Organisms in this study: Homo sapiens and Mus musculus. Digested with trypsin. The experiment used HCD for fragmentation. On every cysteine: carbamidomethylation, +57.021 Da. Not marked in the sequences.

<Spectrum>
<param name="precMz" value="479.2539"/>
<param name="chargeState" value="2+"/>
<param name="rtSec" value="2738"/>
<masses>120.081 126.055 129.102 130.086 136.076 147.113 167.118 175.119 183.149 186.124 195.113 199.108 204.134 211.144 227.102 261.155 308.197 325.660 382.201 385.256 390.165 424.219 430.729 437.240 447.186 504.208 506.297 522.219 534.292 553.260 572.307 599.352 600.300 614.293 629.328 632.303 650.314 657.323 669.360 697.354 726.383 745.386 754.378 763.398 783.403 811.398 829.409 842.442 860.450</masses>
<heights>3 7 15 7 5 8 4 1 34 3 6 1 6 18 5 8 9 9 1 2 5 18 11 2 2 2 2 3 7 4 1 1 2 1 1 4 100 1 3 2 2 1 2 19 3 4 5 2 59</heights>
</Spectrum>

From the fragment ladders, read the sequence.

The uncharged mass of the precursor at m/z 479.2539 (2+) is 956.493 Da.

y series, reading in from the C-terminus, initial value water plus a proton (19.018):
y1 147.113: +128.095 = K
y2 204.134: +57.021 = G
y3 261.155: +57.021 = G
y4 424.219: +163.064 = Y
y5 553.260: +129.041 = E
y6 650.314: +97.054 = P
y7 763.398: +113.084 = L/I
y8 860.450: +97.052 = P
Last y -> MH+ (whole peptide): 97.05 = P

b-ion series, N-terminus onward, starting at 1.007 (a proton):
b2 195.113: +194.106 = a gap consistent with P + P
b3 308.197: +113.084 = L/I
b5 534.292: +226.095 = possibly E + P (order not shown)
b6 697.354: +163.062 = Y
b7 754.378: +57.024 = G
b8 811.398: +57.020 = G
From the last b ion up to MH+ less water: 128.09 = K

The peptide matched here is PPLPEYGGK; its mass is calculated as 956.497 Da. The ladders do not distinguish L from I.

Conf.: secure, 99%
Peaks accounted for: y1-H2O+ 129.102 | y1-NH3+ 130.086 | immonium Y 136.076 | y1+ 147.113 | a2+ 167.118 | internal PL-CO 183.149 | y2-H2O+ 186.124 | b2+ 195.113 | internal PE-CO 199.108 | y2+ 204.134 | internal PL 211.144 | internal PE 227.102 | y3+ 261.155 | b3+ 308.197 | y6++ 325.660 | y7++ 382.201 | internal PEY 390.165 | y4+ 424.219 | y8++ 430.729 | internal PLPE 437.240 | internal PEYG 447.186 | internal PEYGG 504.208 | a5+ 506.297 | b5+ 534.292 | y5+ 553.260 | internal PLPEY 600.300 | y6-H2O+ 632.303 | y6+ 650.314 | internal PLPEYG 657.323 | a6+ 669.360 | b6+ 697.354 | a7+ 726.383 | y7-H2O+ 745.386 | b7+ 754.378 | y7+ 763.398 | a8+ 783.403 | b8+ 811.398 | y8-H2O+ 842.442 | y8+ 860.450